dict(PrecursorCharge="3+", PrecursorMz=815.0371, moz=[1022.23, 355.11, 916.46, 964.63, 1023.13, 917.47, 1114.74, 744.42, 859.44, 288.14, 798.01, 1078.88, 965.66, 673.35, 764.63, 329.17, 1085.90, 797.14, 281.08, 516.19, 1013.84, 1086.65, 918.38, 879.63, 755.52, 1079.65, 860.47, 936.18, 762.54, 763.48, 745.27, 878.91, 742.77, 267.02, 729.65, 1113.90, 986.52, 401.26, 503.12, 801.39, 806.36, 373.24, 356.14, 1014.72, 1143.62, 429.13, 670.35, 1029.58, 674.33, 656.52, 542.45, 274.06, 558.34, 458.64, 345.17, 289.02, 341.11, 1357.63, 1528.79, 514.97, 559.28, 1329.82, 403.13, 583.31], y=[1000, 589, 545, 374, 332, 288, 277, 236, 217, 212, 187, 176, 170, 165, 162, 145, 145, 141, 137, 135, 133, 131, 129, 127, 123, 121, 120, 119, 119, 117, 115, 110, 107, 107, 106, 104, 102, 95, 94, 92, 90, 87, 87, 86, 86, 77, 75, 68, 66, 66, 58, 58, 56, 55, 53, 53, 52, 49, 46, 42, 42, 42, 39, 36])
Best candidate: SEAIDGNGEIKGENID(cam)ADNDGPR - leaning, 65%; something else - doubtful, 35%
Neutral mass: 2442.089 Da
Fragment annotation: [(288.14, "b3+"), (329.17, "y3+"), (401.26, "b4+"), (458.64, "y8++"), (516.19, "b5+"), (558.34, "y5+"), (670.35, "b7-NH3+"), (673.35, "y6+"), (674.33, "y6+ 13C"), (729.65, "y13++"), (744.42, "y7+ or b8+"), (755.52, "b15-H2O++"), (764.63, "b15++"), (878.91, "y16++"), (916.46, "y8+"), (917.47, "y8+ 13C"), (936.18, "y17++"), (964.63, "y18++"), (986.52, "b10+"), (1022.23, "y19++"), (1029.58, "y9+"), (1078.88, "y20++"), (1113.90, "y21++"), (1143.62, "y10+"), (1329.82, "y12+")]

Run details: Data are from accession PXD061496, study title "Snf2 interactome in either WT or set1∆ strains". Organism(s): Saccharomyces cerevisiae. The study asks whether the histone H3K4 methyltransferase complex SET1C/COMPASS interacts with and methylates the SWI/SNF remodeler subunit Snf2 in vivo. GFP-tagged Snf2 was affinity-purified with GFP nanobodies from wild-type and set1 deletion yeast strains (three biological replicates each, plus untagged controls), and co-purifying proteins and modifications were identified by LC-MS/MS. Experimental condition: material: Snf2-GFP affinity purification; extract: GFP nanobody pull-down, in-gel trypsin digest. Peptides were produced with trypsin as the protease. The experiment used Orbitrap Fusion as its mass spectrometer. Fragment m/z values are accurate only to about 0.5.